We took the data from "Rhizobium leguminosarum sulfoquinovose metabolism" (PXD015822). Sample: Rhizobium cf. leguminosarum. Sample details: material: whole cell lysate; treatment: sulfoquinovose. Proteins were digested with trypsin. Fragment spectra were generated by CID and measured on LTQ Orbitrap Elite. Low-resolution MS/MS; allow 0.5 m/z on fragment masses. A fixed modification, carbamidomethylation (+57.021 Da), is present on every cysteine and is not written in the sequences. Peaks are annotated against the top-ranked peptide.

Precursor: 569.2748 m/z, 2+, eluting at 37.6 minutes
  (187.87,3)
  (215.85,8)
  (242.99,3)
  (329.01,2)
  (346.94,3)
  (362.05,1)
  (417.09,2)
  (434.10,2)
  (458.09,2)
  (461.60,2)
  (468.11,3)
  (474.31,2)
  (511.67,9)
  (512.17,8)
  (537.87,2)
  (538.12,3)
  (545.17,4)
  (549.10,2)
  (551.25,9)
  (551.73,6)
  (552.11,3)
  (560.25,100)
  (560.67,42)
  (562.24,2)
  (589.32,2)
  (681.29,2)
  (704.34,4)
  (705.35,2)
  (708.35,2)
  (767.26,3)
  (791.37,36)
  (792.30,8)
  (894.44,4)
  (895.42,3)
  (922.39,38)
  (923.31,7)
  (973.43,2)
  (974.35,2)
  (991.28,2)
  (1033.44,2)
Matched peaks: y4 = 474.31; y5 = 589.32; y6 = 704.34; y7 = 791.37; y8 = 922.39; y9^2+ = 512.17; b2 = 215.85; b3 = 346.94; b4 = 434.10; b5 = 549.10; b9 = 991.28; y2-17 = 242.99; b4-17 = 417.09; a2 = 187.87; precursor-18^2+ = 560.25; y6 iso1 = 705.35; y7 iso1 = 792.30; y8 iso1 = 923.31
Proposed sequence: NTMSDDTLLK (prob. 0.99)
PTMs: none | Molecular formula: C46H80N12O19S | Intensity explained: 68% | Backbone bonds with an ion: 7 of 9 | Precursor neutral mass: 1136.535 Da